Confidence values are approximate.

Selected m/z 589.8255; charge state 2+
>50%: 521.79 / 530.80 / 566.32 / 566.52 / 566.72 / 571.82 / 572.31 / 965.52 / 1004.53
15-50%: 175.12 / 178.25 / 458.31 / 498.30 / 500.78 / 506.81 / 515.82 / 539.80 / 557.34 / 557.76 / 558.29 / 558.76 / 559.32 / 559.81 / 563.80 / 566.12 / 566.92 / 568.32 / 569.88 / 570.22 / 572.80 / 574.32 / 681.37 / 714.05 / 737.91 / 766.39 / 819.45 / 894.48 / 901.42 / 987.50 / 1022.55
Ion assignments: 175.12 (y1); 766.39 (y5); 894.48 (y6); 965.52 (y7); 1004.53 (b8); 987.50 (b8-NH3)
Assignment: GRAKYWLER (prob. 0.99)
Modifications: none; Chemical formula: C54H83N17O13; Matched intensity: 18%; Bonds covered: 4 of 8; Protein: E3 SUMO-protein ligase RanBP2 (RANBP2, P49792); Taxon: Homo sapiens; Stretches of unproven order: G1-R2, Y5-E8

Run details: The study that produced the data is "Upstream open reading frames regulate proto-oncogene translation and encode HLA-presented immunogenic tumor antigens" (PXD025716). Sample: Homo sapiens. Sample details: material: CD34-enriched hematopoietic progenitor cells from mobilized blood; clinical group: benign (no hematological malignancy); extract: HLA class I peptides (W6/32 immunoaffinity); method: nano-LC-MS/MS, Orbitrap Fusion Lumos, CID, positive. No protease digestion was performed before the peptides were measured. Fragmentation used: CID.